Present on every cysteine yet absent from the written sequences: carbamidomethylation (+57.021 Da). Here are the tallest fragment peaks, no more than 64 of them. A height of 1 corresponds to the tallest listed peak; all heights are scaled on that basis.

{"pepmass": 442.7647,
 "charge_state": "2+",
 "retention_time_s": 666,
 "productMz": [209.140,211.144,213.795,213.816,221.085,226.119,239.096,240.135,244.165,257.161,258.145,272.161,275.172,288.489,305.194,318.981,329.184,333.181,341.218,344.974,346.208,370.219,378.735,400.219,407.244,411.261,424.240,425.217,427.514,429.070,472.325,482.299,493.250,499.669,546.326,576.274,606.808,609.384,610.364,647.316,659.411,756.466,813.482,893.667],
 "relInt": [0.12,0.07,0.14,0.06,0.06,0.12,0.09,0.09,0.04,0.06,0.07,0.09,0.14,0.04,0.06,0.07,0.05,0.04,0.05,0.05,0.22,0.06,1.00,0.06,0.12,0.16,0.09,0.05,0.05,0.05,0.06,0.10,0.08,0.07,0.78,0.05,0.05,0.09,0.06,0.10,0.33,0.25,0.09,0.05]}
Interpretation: AGPIK[+72.0211]AQK
How sure: 75%
Alternative assignments: anything else (25%)
Measured neutral mass: 883.515 Da
Peak annotations: 211.14 is PI internal, 226.12 is b3, 244.17 is K[+72.0211]A-CO internal, 257.16 is y2-H2O, 258.15 is y2-NH3, 272.16 is K[+72.0211]A internal, 275.17 is y2, 329.18 is y3-NH3, 346.21 is y3, 370.22 is y6-NH3++, 378.74 is y6++, 400.22 is K[+72.0211]AQ internal, 407.24 is y7++, 411.26 is PIK[+72.0211] internal, 482.30 is PIK[+72.0211]A internal, 546.33 is y4, 610.36 is b6, 659.41 is y5, 756.47 is y6, 813.48 is y7

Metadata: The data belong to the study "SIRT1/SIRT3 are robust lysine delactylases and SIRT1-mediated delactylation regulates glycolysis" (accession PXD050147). The sample is from Homo sapiens. Sample conditions: strain: HepG2; material: cells; health: hepatoblastoma; genotype: SIRT1 knockout; extract: lysine lactylation peptide enrichment (pan anti-Kla). Proteolysis: trypsin. How were the spectra acquired? On Q Exactive HF, using HCD.